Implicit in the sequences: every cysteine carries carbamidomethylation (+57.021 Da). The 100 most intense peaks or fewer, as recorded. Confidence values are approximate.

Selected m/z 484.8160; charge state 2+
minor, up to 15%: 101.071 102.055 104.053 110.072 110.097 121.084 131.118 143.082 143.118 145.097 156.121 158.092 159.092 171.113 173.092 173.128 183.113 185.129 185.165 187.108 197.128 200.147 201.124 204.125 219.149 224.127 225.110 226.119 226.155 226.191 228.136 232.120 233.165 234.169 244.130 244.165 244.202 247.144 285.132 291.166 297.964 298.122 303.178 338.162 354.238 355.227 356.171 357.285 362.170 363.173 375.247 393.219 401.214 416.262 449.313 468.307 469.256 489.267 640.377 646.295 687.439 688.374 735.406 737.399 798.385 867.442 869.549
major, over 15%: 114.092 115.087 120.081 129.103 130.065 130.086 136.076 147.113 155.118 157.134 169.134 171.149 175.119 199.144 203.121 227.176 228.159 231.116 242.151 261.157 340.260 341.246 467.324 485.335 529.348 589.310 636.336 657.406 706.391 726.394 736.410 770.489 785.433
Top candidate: VVIQLLQR
ID confidence: firm
Calculated mass: 967.6179 Da; Precursor mass error: -0.4 ppm; Matched intensity: 22%; Cleavages seen: 7 of 7; Protein: TOG domain-containing protein (Tb10.389.0150, Q388R9); Taxon: Trypanosoma brucei; Measured neutral mass: 967.617 Da
Peak annotations: 101.071 imm. Q | 158.092 y1-NH3 | 171.149 a2 | 175.119 y1 | 199.144 b2 | 200.147 b2 isotope | 303.178 y2 | 416.262 y3 | 529.348 y4 | 640.377 y5-NH3 | 657.406 y5 | 770.489 y6 | 869.549 y7

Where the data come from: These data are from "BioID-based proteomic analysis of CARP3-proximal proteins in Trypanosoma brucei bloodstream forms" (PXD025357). The material is from Trypanosoma brucei. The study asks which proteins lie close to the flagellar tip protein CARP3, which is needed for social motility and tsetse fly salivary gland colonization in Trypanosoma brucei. Sample conditions: material: cells; time: bloodstream form. The proteins were cleaved with trypsin. Analysis was carried out on Q Exactive. Fragment peaks have been charge-reduced to 1+ wherever their charge could be determined.